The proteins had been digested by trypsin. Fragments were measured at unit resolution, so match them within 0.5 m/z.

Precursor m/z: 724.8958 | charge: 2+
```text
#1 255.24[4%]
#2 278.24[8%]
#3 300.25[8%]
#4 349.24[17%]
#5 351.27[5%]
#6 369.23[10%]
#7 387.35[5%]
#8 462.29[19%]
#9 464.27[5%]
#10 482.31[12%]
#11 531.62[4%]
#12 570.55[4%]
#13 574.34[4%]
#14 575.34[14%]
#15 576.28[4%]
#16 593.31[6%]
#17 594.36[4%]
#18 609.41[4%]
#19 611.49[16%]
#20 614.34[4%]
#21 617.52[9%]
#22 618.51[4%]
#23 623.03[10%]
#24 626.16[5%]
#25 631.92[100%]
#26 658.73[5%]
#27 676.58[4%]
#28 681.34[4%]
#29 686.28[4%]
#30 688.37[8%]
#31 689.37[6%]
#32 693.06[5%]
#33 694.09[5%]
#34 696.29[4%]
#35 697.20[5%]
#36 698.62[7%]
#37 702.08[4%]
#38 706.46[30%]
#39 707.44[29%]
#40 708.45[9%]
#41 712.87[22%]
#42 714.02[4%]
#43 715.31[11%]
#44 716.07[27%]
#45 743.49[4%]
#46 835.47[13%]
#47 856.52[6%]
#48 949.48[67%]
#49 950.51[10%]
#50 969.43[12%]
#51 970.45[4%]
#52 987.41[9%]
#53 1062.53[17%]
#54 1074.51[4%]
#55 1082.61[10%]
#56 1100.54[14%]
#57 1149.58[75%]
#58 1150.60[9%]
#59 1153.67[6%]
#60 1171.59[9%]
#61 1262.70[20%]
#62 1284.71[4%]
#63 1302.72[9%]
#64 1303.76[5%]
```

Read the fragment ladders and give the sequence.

The precursor ion at m/z 724.8958 carries charge 2+, so its neutral mass is 1447.777 Da.

y ions: C-terminus first, starting mass water plus a proton (19.018):
y2 278.24: +259.22 = perhaps C + R, or K/Q + M (order unknown)
y3 349.24: +71.00 = A
y4 462.29: +113.05 = L/I
y5 575.34: +113.05 = L/I
y6 706.46: +131.12 = M
y7 835.47: +129.01 = E
y8 949.48: +114.01 = N
y9 1062.53: +113.05 = L/I
y10 1149.58: +87.05 = S
y11 1262.70: +113.12 = L/I
Last y ion to MH+: 186.08 = perhaps W, or A + D, or E + G, or S + V (order unknown)

b ions in order from the N-terminus, measured from a proton (1.007):
b(n) 300.25: +299.24 = perhaps L/I + W (order unknown)
b(n) 387.35: +87.10 = S
b(n) 614.34: +226.99 = perhaps A + R, or K/Q + V, or L/I + N (order unknown)
b(n) 743.49: +129.15 = E
b(n) 987.41: +243.92 = perhaps D + E, or F + P, or L/I + M, or M(+15.99) + P (order unknown)
b(n) 1100.54: +113.13 = L/I
b(n) 1171.59: +71.05 = A
b(n) 1302.72: +131.13 = M
How far from the last b ion to MH+ minus water? 128.05 = K/Q

Result: [gap 186.08]LSLNEMLLAM(K/Q), incomplete where a mass is shown. I and L are not distinguished.

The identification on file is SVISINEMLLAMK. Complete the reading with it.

SV weighs 186.100, for the gap of 186.08.
The peptide's calculated mass is 1447.778 Da.

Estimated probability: 0.99
Labelled peaks:
278.24: y2
300.25: b3
349.24: y3
369.23: b4-H2O
387.35: b4
462.29: y4
482.31: b5-H2O
575.34: y5
576.28: y5 13C
614.34: b6
623.03: y11-H2O++
631.92: y11++
681.34: y12++
688.37: y6-H2O
706.46: y6
716.07: precursor-H2O++
743.49: b7
835.47: y7
856.52: b8-H2O
949.48: y8
950.51: y8 13C
969.43: b9-H2O
987.41: b9
1062.53: y9
1082.61: b10-H2O
1100.54: b10
1149.58: y10
1150.60: y10 13C
1153.67: b11-H2O
1171.59: b11
1262.70: y11
1284.71: b12-H2O
1302.72: b12
1303.76: b12 13C